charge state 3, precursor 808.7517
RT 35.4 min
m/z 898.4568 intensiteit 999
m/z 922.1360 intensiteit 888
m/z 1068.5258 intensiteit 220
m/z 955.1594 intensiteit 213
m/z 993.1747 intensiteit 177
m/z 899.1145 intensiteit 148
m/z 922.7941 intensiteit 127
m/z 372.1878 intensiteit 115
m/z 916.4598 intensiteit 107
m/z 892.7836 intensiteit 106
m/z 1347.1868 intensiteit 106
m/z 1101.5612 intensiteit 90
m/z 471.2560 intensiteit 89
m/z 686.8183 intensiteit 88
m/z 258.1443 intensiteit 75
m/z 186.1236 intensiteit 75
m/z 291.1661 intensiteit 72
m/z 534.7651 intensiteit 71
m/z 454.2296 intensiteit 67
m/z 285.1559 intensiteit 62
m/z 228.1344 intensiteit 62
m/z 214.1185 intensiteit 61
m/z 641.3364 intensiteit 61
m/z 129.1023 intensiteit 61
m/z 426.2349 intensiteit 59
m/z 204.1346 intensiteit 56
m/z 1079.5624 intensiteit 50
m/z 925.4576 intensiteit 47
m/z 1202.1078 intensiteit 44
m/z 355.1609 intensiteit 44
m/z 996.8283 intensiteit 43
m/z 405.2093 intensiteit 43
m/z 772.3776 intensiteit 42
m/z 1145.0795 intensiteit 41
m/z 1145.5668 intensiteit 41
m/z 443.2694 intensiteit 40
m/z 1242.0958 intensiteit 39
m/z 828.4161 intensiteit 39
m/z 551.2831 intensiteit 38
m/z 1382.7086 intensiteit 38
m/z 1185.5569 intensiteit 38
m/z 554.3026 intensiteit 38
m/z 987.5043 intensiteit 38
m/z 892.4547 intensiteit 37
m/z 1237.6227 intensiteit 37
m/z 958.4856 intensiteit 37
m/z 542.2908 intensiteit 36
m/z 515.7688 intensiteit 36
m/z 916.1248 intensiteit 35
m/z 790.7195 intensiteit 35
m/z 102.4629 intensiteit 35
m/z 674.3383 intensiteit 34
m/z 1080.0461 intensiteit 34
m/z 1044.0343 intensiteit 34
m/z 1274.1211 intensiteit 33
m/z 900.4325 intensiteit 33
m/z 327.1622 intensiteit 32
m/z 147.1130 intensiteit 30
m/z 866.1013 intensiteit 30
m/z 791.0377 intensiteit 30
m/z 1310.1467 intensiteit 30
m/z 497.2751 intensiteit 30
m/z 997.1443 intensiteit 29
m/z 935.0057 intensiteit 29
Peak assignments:
554.30 → y5
641.34 → y6 +S
772.38 → y7 +M
900.43 → y8 +Q
1068.53 → y10 +PA
534.77 → y10^2
515.77 → b9^2
1101.56 → b10 +A
551.28 → b10^2
892.45 → b17^2
925.46 → y18-H2O^2
Candidate: TDVLKVMNEAIAAPAQMSPNAPR
Match confidence: highly likely
Modified residues: none
Precursor error: +1.3 ppm
Explained intensity: 13%
Protein: Polyribonucleotide nucleotidyltransferase (pnp, B2UNA9)
Residues: 538-560
Species: Akkermansia muciniphila
Neutral mass: 2423.233 Da
Likely interfering peptide: SGLNVAPIITHRLPYTEFREGFEAMNSGK (4+, m/z 809.42): y1 147.11, y2 204.13, b3 258.14, y3 291.17, b4 372.19, y4 405.21, b5 471.26, b6 542.29

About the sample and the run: The material is from Akkermansia muciniphila ATCC BAA-835. The sample: strain: MucT (ATCC BAA-835); material: cells; medium: basal medium; treatment: vehicle control; time: 12 h. The proteins were cleaved with trypsin. Mass spectrometer Orbitrap Exploris 480, fragmentation HCD.